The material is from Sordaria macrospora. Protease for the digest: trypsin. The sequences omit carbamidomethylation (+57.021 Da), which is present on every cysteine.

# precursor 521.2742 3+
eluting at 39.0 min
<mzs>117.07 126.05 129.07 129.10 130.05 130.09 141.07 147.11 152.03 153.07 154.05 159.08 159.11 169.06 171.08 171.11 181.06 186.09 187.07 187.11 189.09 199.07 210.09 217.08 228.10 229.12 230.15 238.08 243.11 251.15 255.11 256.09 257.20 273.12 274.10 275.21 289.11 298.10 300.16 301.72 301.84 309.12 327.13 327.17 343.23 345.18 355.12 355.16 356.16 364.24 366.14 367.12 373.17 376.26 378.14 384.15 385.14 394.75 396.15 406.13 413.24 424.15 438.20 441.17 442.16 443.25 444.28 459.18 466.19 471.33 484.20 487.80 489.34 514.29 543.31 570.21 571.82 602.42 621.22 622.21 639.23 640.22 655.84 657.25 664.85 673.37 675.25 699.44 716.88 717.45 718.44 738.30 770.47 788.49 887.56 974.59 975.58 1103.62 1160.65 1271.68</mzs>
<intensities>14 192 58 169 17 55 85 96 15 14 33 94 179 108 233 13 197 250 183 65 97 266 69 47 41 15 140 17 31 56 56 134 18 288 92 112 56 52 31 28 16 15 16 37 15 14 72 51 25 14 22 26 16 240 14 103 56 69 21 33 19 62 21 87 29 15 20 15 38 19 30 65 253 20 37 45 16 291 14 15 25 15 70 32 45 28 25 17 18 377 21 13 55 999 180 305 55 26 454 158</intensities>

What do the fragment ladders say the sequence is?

Precursor (3+) at m/z 521.2742: neutral mass 1560.801 Da.

y fragments, read from the C-terminus, starting with one water and one proton (19.018):
y1 147.11: +128.09 = K
y2 275.21: +128.10 = K
y3 376.26: +101.05 = T
y4 489.34: +113.08 = L/I
y5 602.42: +113.08 = L/I
y6 717.45: +115.03 = D
y7 788.49: +71.04 = A
y8 887.56: +99.07 = V
y9 974.59: +87.03 = S
y? 1160.65: +186.06 = a gap that may be W, or A + D, or E + G (this step gives no order)
Spacing between the final y ion and MH+: 401.16 = residues left unassigned

The b-ion series, read from the N-terminus, with a start of 1.007 (one proton):
b2 217.08: +216.07 = a gap that may be D + T, or E + S (this step gives no order)
b3 274.10: +57.02 = G
b5 459.18: +185.08 = a gap that may be A + N, or G + Q (this step gives no order)
b7 675.25: +216.07 = a gap that may be D + T, or E + S (this step gives no order)

From b 274.10, y 1160.65 and the neutral mass: 128.07 = Q
From b 459.18, y 1160.65 and the neutral mass: 57.01 = G
From b 459.18, y 974.59 and the neutral mass: 129.05 = E

Putting the steps together: [gap 216.07]GQGESVADLLTKK. This is not a full sequence. Each L may be isoleucine.

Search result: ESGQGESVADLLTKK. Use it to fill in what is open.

Gap 216.07 -> ES (216.075)
Whole peptide: calculated 1560.800 Da, measured 1560.801.

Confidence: 99%
Peak annotations: 129.10 = y(1)-H2O, 130.09 = y(1)-NH3, 147.11 = y(1), 159.08 = internal-GE-CO, 159.11 = internal-SV-CO, 169.06 = internal-GE-H2O, 171.11 = internal-VA, 186.09 = internal-GQ, 187.07 = internal-GE, 187.11 = internal-SV, 189.09 = a(2), 199.07 = b(2)-H2O, 217.08 = b(2), 229.12 = internal-DL, 230.15 = internal-TK, 243.11 = internal-GQG, 255.11 = internal-SGQ-H2O, 256.09 = b(3)-H2O, 257.20 = y(2)-H2O, 273.12 = internal-SGQ, 274.10 = b(3), 275.21 = y(2), 300.16 = internal-ADL, 301.72 = y(5)++, 343.23 = internal-LTK, 373.17 = internal-GESV, 376.26 = y(3), 384.15 = b(4)-H2O, 385.14 = b(4)-NH3, 394.75 = y(7)++, 413.24 = internal-ADLL, 441.17 = b(5)-H2O, 442.16 = b(5)-NH3, 443.25 = internal-DLLT, 444.28 = y(8)++, 459.18 = b(5), 471.33 = y(4)-H2O, 487.80 = y(9)++, 489.34 = y(4), 543.31 = y(10)-H2O++, 570.21 = b(6)-H2O, 571.82 = y(11)-H2O++, 602.42 = y(5), 657.25 = b(7)-H2O, 664.85 = y(13)-NH3++, 673.37 = y(13)++, 675.25 = b(7), 699.44 = y(6)-H2O, 716.88 = y(14)++, 717.45 = y(6), 770.47 = y(7)-H2O, 788.49 = y(7), 887.56 = y(8), 974.59 = y(9), 1160.65 = y(11), 1271.68 = y(12)-NH3